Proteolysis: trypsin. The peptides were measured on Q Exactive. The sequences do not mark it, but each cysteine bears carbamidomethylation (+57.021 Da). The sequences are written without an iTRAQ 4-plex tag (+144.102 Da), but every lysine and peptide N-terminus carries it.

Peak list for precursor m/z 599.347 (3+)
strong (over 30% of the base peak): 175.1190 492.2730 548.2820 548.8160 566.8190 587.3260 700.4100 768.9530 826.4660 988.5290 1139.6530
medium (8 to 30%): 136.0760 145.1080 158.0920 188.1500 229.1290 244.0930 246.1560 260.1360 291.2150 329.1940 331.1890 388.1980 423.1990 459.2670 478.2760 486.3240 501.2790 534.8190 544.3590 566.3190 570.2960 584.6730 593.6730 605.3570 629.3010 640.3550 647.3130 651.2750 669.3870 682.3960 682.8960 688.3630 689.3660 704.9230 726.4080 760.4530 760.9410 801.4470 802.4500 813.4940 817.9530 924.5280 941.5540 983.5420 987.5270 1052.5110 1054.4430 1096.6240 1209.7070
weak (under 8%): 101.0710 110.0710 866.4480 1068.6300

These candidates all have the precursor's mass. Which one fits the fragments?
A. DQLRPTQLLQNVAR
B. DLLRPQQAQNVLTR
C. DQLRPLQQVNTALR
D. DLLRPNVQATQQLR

A
Matched b and y ions stand at 22 for A, 5 for B, 9 for C and 3 for D.

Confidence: secure, 99%
Identified fragments:
101.0710: Q immonium
145.1080: tag ion
158.0920: y1-NH3
175.1190: y1
229.1290: y2-NH3
246.1560: y2
260.1360: b1
329.1940: b4 2+
388.1980: b2
459.2670: y4
492.2730: b7 2+
501.2790: b3
548.8160: b8 2+
570.2960: y5-NH3
587.3260: y5
593.6730: prec-NH3 3+
605.3570: b9 2+
640.3550: b4-NH3
669.3870: b10 2+
700.4100: y6
704.9230: y12 2+
726.4080: b11 2+
768.9530: y13 2+
802.4500: b13-H2O 2+
813.4940: y7
924.5280: y8-NH3
941.5540: y8
983.5420: b7
1068.6300: a8
1096.6240: b8
1139.6530: y10
1209.7070: b9